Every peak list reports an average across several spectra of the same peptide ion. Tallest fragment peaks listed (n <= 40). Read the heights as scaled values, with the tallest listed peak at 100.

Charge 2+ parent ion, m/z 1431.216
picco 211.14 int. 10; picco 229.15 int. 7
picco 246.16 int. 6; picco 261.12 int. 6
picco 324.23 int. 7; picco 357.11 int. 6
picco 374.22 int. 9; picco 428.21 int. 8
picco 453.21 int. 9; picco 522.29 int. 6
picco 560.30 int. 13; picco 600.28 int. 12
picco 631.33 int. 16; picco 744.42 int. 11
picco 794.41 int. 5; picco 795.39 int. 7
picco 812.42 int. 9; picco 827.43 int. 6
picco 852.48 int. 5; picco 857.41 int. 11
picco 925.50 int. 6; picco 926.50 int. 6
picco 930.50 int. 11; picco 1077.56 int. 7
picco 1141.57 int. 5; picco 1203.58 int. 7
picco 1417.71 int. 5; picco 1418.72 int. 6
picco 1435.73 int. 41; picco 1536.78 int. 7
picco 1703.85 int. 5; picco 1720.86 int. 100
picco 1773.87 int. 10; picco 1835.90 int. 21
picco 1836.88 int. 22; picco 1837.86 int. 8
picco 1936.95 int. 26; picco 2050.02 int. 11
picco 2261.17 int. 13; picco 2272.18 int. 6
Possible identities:
1) INGTESPLLTDPSTPNFFWLAWQAR: 99%
PTMs: none
Intensity explained: 75%
Organism: Escherichia coli
Residues the ladder does not order: I1-L8, P12-S13, P15-F17, A24-R25
Ion assignments:
211.14	internal PL
246.16	y2
324.23	internal PLL
374.22	y3
560.30	y4
631.33	y5
744.42	y6
794.41	b8-18
795.39	b8-17
812.42	b8
925.50	b9
926.50	b9 M+1
930.50	y7
1077.56	y8
1141.57	b11
1435.73	y11
1536.78	y12
1703.85	y14-17
1720.86	y14
1835.90	y15
1836.88	y15 M+1
1837.86	y15 M+2
1936.95	y16
2050.02	y17

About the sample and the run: Species of origin: Escherichia coli. Ion dissociation was performed by HCD.